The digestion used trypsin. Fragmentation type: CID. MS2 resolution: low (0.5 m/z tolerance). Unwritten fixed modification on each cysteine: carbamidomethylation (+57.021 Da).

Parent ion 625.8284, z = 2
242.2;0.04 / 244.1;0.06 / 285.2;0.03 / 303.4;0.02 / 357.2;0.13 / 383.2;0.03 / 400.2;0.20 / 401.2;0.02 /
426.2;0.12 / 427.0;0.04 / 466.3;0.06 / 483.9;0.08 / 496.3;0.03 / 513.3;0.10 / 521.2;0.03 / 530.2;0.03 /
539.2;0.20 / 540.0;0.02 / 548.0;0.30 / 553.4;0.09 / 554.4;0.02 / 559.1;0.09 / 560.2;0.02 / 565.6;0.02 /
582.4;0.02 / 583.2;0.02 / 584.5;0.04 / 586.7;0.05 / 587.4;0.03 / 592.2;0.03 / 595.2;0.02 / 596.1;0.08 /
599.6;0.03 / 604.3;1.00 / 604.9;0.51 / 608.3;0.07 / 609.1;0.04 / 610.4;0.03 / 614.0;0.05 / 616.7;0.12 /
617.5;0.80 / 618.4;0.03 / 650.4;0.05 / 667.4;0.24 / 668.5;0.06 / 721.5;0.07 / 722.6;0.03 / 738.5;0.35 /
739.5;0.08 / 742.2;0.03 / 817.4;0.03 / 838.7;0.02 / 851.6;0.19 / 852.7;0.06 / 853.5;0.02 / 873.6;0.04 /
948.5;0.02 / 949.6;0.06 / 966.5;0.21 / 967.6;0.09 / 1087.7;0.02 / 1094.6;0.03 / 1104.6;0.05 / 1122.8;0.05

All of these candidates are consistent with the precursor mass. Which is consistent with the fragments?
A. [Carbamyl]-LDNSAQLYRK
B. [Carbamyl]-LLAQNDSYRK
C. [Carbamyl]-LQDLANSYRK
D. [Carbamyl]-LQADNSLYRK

C

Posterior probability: 90%
Peak assignments:
285.2: b2
303.4: y2
383.2: b3-NH3
400.2: b3
401.2: b3 iso1
426.2: y7++
466.3: y3
483.9: y8++
496.3: b4-NH3
513.3: b4
548.0: y9++
553.4: y4
554.4: y4 iso1
584.5: b5
616.7: parent-H2O++
650.4: y5-NH3
667.4: y5
668.5: y5 iso1
721.5: y6-NH3
722.6: y6-NH3 iso1
738.5: y6
739.5: y6 iso1
851.6: y7
852.7: y7 iso1
949.6: y8-NH3
966.5: y8
967.6: y8 iso1
1094.6: y9
1104.6: b9